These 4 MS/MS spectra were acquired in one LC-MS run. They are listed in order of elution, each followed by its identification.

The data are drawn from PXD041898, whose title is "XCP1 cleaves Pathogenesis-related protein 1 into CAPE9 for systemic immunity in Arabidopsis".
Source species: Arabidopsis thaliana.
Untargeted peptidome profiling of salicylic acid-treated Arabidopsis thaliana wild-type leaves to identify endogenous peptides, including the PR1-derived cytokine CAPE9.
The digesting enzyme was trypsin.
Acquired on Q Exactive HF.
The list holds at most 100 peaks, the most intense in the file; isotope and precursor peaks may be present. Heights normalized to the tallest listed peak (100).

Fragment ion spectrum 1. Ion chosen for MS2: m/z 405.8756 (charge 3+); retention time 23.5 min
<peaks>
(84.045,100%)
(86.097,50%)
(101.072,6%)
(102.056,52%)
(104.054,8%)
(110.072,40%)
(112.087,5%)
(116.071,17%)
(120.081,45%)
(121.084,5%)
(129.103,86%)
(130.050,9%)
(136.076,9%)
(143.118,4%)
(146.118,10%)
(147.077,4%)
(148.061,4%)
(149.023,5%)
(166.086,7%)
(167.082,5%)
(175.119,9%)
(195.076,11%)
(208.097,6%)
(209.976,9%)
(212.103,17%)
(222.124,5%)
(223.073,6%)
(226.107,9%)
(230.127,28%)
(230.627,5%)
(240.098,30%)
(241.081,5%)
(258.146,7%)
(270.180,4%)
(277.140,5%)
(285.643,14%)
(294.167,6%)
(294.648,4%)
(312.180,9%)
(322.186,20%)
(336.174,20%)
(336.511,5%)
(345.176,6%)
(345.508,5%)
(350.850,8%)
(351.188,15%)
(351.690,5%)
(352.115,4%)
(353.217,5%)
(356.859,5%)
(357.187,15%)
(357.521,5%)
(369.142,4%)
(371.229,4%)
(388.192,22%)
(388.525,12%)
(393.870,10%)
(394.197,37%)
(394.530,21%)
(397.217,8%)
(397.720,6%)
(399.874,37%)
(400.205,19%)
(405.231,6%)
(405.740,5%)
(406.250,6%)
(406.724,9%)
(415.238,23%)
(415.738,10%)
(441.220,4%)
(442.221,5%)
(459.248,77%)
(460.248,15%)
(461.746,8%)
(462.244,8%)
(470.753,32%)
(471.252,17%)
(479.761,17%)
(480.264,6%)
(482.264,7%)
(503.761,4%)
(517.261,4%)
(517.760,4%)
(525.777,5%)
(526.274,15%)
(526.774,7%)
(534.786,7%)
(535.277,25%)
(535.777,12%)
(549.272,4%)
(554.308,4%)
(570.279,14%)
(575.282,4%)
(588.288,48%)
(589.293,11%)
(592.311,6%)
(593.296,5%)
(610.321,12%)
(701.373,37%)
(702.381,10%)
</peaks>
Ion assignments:
166.086,y1
322.186,y2
459.248,y3
230.127,y3++
588.288,y4
294.648,y4++
701.373,y5
351.188,y5++
415.238,y6++
479.761,y7++
525.777,b8++
442.221,y3-NH3
570.279,y4-H2O
285.643,y4-H2O++
470.753,y7-H2O++
534.786,y8-H2O++
535.277,y8-NH3++
240.098,b2-H2O
241.081,b2-NH3
369.142,b3-H2O
610.321,b5-H2O
517.261,b8-NH3++
102.056,a1
399.874,prec-H2O+++
258.146,internal EK
294.167,internal HR
353.217,internal EKL-H2O
371.229,internal EKL
84.045,Imm-E-H2O
86.097,Imm-L/I
101.072,Imm-Q
110.072,Imm-H
112.087,Imm-R-NH3
120.081,Imm-F
121.084,Imm-F isotope
230.627,y3++ isotope
351.690,y5++ isotope
400.205,prec-H2O+++ isotope
415.738,y6++ isotope
460.248,y3 isotope
471.252,y7-H2O++ isotope
480.264,y7++ isotope
517.760,b8-NH3++ isotope
535.777,y8-NH3++ isotope
589.293,y4 isotope
702.381,y5 isotope
Best candidate: EQEKLEHRF
Certainty: high
Mass error: +0.5 ppm | Precursor neutral mass: 1214.605 Da | Residues the ladder does not order: E1-Q2

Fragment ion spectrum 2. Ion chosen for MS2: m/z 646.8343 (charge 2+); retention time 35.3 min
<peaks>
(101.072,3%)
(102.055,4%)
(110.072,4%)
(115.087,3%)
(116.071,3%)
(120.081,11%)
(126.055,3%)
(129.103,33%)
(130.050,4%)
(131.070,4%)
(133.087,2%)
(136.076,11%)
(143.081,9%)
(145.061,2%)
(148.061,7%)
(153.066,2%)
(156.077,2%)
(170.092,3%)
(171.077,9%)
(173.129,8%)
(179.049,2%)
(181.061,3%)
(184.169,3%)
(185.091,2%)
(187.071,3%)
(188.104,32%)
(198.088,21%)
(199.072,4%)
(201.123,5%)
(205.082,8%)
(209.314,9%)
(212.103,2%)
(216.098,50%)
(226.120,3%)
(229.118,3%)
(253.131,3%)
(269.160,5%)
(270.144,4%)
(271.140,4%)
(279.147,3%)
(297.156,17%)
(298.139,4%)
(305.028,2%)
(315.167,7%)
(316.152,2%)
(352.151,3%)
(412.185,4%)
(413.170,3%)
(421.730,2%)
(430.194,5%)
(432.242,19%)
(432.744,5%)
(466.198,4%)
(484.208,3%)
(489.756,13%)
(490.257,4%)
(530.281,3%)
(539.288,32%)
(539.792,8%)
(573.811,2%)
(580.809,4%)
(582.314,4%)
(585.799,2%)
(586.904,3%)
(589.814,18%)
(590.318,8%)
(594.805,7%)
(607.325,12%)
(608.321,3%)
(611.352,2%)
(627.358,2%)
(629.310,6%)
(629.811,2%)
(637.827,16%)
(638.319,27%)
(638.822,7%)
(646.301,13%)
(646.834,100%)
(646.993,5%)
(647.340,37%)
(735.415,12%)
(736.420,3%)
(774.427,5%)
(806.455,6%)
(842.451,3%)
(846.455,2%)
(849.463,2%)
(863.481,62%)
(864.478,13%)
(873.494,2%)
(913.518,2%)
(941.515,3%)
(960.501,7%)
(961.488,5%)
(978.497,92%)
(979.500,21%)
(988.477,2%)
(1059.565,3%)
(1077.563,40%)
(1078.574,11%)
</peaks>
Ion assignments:
148.061,y1
205.082,y2
352.151,y3
607.325,y5
735.415,y6
806.455,y7
863.481,y8
432.242,y8++
978.497,y9
489.756,y9++
1077.563,y10
539.288,y10++
589.814,y11++
216.098,b2
315.167,b3
430.194,b4
842.451,b8
421.730,b8++
941.515,b9
130.050,y1-H2O
187.071,y2-H2O
846.455,y8-NH3
960.501,y9-H2O
1059.565,y10-H2O
530.281,y10-H2O++
580.809,y11-H2O++
198.088,b2-H2O
199.072,b2-NH3
297.156,b3-H2O
298.139,b3-NH3
412.185,b4-H2O
413.170,b4-NH3
188.104,a2
913.518,a9
637.827,prec-H2O++
638.319,prec-NH3++
646.834,prec++
173.129,internal TV-CO
201.123,internal TV
316.152,internal TVD
102.055,Imm-E
120.081,Imm-F
432.744,y8++ isotope
490.257,y9++ isotope
539.792,y10++ isotope
590.318,y11++ isotope
638.822,prec-NH3++ isotope
647.340,prec++ isotope
736.420,y6 isotope
864.478,y8 isotope
979.500,y9 isotope
1078.574,y10 isotope
Best candidate: NTVDGAKRVFGE
Certainty: high
Mass error: +1.5 ppm | Precursor neutral mass: 1291.654 Da | Residues the ladder does not order: none

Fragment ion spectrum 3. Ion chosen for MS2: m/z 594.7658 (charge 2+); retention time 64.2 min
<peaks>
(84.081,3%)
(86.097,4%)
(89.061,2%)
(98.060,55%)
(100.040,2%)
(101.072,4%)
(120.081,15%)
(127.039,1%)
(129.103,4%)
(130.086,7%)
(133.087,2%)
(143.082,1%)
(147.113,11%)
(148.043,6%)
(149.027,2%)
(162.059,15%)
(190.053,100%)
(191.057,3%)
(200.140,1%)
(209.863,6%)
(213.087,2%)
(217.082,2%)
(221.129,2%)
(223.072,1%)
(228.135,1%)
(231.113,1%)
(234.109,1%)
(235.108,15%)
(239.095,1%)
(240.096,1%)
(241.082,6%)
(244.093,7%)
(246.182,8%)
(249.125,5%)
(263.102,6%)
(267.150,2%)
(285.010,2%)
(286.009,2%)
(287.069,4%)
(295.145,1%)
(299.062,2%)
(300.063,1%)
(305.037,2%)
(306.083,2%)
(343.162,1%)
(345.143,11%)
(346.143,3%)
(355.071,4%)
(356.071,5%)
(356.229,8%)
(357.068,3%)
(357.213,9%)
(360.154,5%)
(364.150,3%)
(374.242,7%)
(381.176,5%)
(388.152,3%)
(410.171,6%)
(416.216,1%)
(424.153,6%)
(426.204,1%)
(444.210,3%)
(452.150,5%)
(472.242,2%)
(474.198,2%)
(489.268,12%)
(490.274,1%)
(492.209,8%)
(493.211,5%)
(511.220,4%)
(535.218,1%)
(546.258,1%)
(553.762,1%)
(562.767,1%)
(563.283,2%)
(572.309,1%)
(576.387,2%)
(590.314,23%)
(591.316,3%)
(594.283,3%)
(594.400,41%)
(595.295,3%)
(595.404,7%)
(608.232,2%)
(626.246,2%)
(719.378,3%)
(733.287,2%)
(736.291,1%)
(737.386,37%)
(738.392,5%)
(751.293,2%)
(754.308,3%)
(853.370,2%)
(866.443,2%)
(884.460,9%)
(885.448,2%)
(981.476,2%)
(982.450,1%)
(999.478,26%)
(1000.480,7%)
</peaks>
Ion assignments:
147.113,y1
246.182,y2
374.242,y3
489.268,y4
590.314,y5
737.386,y6
884.460,y7
999.478,y8
190.053,b1
452.150,b3
129.103,y1-H2O
130.086,y1-NH3
356.229,y3-H2O
357.213,y3-NH3
472.242,y4-NH3
572.309,y5-H2O
719.378,y6-H2O
866.443,y7-H2O
981.476,y8-H2O
982.450,y8-NH3
241.082,b2-CH4SO
287.069,b2-H2O
388.152,b3-CH4SO
535.218,b4-CH4SO
751.293,b6-CH4SO
162.059,a1
424.153,a3
562.767,prec-CH4SO++
200.140,internal QV-CO
217.082,internal TD
221.129,internal FT-CO
228.135,internal QV
231.113,internal FT-H2O
235.108,internal DF-CO
244.093,internal DQ
249.125,internal FT
263.102,internal DF
267.150,internal FF-CO
295.145,internal FF
343.162,internal DQV
345.143,internal TDQ
346.143,internal FTD-H2O
364.150,internal FTD
410.171,internal DFF
444.210,internal TDQV
492.209,internal FTDQ
511.220,internal DFFT
84.081,Imm-K-NH3
101.072,Imm-Q
120.081,Imm-F
191.057,b1 isotope
490.274,y4 isotope
493.211,internal FTDQ isotope
591.316,y5 isotope
738.392,y6 isotope
1000.480,y8 isotope
Best candidate: [Acetyl]-M[Oxidation]DFFTDQVK
Certainty: high
Mass error: +0.1 ppm | Precursor neutral mass: 1187.517 Da | Residues the ladder does not order: none

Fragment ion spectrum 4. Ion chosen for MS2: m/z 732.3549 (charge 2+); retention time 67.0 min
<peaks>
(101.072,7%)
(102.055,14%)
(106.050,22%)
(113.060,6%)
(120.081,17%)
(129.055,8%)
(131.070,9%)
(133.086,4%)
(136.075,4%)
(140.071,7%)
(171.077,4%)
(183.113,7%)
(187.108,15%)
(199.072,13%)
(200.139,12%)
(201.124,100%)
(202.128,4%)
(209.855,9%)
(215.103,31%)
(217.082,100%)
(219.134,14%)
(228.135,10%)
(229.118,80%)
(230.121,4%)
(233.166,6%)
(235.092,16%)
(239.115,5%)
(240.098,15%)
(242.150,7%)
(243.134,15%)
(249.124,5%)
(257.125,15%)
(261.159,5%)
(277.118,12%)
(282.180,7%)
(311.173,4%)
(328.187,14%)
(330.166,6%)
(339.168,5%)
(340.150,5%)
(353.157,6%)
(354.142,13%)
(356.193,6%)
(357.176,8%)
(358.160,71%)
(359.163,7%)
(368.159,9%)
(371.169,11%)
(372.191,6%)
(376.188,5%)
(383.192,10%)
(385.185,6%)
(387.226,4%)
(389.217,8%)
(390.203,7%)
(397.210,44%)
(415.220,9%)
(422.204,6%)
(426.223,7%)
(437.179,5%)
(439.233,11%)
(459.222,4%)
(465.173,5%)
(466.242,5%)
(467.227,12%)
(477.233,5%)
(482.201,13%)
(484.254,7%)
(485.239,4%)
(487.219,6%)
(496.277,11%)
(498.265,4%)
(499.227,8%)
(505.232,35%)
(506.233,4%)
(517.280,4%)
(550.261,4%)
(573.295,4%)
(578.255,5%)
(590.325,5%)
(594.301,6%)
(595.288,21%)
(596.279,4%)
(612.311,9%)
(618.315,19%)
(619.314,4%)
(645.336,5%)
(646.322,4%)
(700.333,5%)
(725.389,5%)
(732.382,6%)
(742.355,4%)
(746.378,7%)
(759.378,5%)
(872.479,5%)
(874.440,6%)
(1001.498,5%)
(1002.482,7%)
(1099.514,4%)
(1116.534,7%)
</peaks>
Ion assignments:
106.050,y1
235.092,y2
229.118,b2
358.160,b3
505.232,b4
618.315,b5
746.378,b6
874.440,b7
1002.482,b8
1116.534,b9
217.082,y2-H2O
700.333,y6-H2O
340.150,b3-H2O
487.219,b4-H2O
1099.514,b9-NH3
201.124,a2
330.166,a3
477.233,a4
200.139,internal NI-CO
228.135,internal NI
233.166,internal FL-CO
242.150,internal LQ
243.134,internal LE
249.124,internal EF-CO
257.125,internal QQ
261.159,internal FL
277.118,internal EF
339.168,internal NIE-H2O
356.193,internal QNI
357.176,internal NIE
371.169,internal QQN
372.191,internal LEF-H2O
385.185,internal QQQ
389.217,internal FLQ
390.203,internal LEF
484.254,internal QQNI
485.239,internal QNIE
498.265,internal LQQQ
499.227,internal QQQN
517.280,internal FLQQ
101.072,Imm-Q
102.055,Imm-E
120.081,Imm-F
202.128,a2 isotope
230.121,b2 isotope
359.163,b3 isotope
506.233,b4 isotope
619.314,b5 isotope
Best candidate: DLEFLQQQNIES
Certainty: high
Mass error: +0.9 ppm | Precursor neutral mass: 1462.695 Da | Residues the ladder does not order: D1-L2